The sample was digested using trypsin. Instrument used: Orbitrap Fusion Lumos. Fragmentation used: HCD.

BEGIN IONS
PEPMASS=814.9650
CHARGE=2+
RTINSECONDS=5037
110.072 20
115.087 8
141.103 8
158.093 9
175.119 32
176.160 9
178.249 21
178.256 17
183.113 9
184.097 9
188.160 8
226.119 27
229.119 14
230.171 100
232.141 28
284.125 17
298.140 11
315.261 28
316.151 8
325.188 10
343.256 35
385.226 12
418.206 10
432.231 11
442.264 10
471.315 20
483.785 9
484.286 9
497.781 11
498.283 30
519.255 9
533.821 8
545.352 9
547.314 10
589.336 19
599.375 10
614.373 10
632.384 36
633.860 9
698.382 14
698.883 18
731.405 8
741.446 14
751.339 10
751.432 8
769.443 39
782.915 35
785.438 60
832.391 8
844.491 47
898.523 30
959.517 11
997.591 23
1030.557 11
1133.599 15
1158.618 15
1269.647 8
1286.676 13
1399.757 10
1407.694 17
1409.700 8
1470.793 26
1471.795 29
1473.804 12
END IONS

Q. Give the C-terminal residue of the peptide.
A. Arginine (R)

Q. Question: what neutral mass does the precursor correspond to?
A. The calculation (m/z − 1.00728) × 2 returns 1627.915 Da.

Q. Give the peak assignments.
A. 175.119 (y1 +R); 232.141 (y2 +G); 418.206 (y4 +GE); 519.255 (y5 +T); 731.405 (y7 +VI); 844.491 (y8 +I); 959.517 (y9 +D); 1030.557 (y10 +A); 1158.618 (y11 +Q); 1286.676 (y12 +Q); 343.256 (b1 +(tmt)-L); 471.315 (b2 +Q); 599.375 (b3 +Q); 785.438 (b5 +AD); 898.523 (b6 +I); 997.591 (b7 +V); 158.093 (y1-17); 1269.647 (y12-17); 315.261 (a1); 230.171 (intact tag)

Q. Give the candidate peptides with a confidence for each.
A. (tmt)-LQQADIVITGEGR
Confidence in the match: 99%

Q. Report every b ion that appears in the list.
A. b1, b2, b3, b5, b6 and b7.